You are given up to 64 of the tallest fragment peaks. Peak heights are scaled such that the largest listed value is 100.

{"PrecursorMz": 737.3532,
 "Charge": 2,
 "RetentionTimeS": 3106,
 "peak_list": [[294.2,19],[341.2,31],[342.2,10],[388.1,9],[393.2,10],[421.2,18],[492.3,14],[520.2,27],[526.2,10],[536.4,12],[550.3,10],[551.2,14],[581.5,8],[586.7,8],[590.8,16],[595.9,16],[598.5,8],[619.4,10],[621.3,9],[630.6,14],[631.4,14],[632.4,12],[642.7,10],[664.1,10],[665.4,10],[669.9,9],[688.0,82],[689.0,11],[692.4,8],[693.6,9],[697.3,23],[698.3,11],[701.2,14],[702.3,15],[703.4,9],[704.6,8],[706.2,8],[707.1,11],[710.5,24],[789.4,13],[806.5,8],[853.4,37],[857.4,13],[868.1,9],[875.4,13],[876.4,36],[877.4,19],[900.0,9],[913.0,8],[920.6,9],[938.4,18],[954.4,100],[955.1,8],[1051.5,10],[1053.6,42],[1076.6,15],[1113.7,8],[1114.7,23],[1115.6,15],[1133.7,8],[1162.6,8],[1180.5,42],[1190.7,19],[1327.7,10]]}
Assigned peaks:
294.2,y2
536.4,y4
665.4,y5
853.4,y7
954.4,y8
1053.6,y9
1190.7,y10
595.9,y10^2
421.2,b4
520.2,b5
621.3,b6
938.4,b9
1051.5,b10
1180.5,b11
1162.6,b11-H2O
393.2,a4
492.3,a5
First choice: PGEHVTGMELEFK
Confidence: 99%
Competing matches: none
Modified residues: none
Molecular formula: C65H100N16O21S
Monoisotopic mass: 1472.6970 Da
Intensity explained: 38%
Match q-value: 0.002
Cleavage: one end was not made by the enzyme
Order not shown by the fragments: P1-E3, G7-M8, F12-K13

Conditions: The study covers Mus musculus and Rattus norvegicus. Sample conditions: material: brain membrane fraction; treatment: affinity purification with anti-PTPRS; method: Orbitrap Elite, CID top10. The protease used was trypsin. How were the ions fragmented? By CID. Fragment m/z values are accurate only to about 0.5.